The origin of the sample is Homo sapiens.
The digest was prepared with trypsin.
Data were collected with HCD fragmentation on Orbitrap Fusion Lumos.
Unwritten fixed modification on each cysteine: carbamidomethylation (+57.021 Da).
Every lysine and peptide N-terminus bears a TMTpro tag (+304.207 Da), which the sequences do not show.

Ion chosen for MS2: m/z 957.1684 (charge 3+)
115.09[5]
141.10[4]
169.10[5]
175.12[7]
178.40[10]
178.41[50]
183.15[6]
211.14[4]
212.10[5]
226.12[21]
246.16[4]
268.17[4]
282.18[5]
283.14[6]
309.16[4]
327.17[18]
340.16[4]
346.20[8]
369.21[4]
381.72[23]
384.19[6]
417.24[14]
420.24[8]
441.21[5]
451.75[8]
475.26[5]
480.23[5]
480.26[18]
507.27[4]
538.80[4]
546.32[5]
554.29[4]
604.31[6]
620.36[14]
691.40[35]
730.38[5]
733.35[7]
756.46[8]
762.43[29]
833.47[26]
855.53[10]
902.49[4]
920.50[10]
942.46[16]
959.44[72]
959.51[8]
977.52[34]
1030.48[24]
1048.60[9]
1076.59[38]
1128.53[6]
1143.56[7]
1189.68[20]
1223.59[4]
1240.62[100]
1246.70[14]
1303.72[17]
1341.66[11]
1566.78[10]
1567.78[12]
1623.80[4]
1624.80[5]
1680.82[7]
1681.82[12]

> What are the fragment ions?
y1 +R: 175.12
y2 +A: 246.16
y4 +TQ: 475.26
y5 +E: 604.31
y6 +E: 733.35
y8 +PE: 959.44
y8(2+): 480.23
y9 +A: 1030.48
y10 +L: 1143.56
y11 +P: 1240.62
y12 +T: 1341.66
y14 +PQ: 1566.78
y15 +G: 1623.80
y16 +G: 1680.82
b1 +D: 420.24
b2 +S: 507.27
b3 +L: 620.36
b4 +A: 691.40
b5 +A: 762.43
b6 +A: 833.47
b7 +S: 920.50
b8 +G: 977.52
b9 +V: 1076.59
b10 +L: 1189.68
b11 +G: 1246.70
b12 +G: 1303.72
y11-NH3: 1223.59
b7-H2O: 902.49
b8-H2O: 959.51
a9: 1048.60
int AP-CO: 141.10
int AP: 169.10
int PL-CO: 183.15
int PL: 211.14
int GGP: 212.10
int PQ: 226.12
int PLA: 282.18
int GPQ: 283.14
int PQT-H2O: 309.16
int PQT: 327.17
int GGPQ: 340.16
int GPQT: 384.19
y14 M+1: 1567.78
y15 M+1: 1624.80
y16 M+1: 1681.82

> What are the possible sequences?
1. DSLAAASGVLGGPQTPLAPEEETQAR	99%

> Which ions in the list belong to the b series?
b1, b2, b3, b4, b5, b6, b7, b8, b9, b10, b11 and b12.

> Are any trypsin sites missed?
No missed sites.

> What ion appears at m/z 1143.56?
m/z: 1143.56 | Ion: y10 | Description: the last 10 residues (LAPEEETQAR), charge 1+

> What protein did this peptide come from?
Choline/ethanolamine transporter FLVCR1 (FLVCR1, Q9Y5Y0), residues 55 to 80.